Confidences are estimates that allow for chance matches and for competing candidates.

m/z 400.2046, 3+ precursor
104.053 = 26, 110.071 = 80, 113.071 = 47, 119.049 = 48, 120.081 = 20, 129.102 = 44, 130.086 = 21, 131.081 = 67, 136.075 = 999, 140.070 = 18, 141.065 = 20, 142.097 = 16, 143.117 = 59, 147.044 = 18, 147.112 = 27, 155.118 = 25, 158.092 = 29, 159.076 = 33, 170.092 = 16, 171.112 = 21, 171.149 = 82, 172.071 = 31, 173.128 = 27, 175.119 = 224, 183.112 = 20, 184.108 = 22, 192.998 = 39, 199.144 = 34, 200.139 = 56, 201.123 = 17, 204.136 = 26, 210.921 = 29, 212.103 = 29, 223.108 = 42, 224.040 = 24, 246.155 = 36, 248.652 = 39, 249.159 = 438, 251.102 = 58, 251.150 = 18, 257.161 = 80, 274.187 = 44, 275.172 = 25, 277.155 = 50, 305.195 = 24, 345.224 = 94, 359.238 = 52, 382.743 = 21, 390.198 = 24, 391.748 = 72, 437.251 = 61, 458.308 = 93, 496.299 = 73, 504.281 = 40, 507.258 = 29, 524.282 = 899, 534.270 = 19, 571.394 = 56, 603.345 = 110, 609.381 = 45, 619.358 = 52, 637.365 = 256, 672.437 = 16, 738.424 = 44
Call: GTGNMELHLAR
Match probability: 99%
Modified residues: none; Chemical formula: C49H83N17O16S; Theoretical neutral mass: 1197.5924 Da; Precursor error: -0.4 ppm; Share of listed intensity explained: 15%; Cleavages seen: 7 of 10; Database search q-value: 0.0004; Neutral mass: 1197.592 Da
Interpreted peaks: 104.053 (imm. M), 110.071 (imm. H), 131.081 (a2), 141.065 (b2-H2O), 158.092 (y1-NH3), 159.076 (b2), 175.119 (y1), 246.155 (y2), 248.652 (y4 2+), 305.195 (y5 2+), 359.238 (y3), 496.299 (y4), 609.381 (y5), 738.424 (y6)

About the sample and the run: enzyme=trypsin. Run on Q Exactive HF.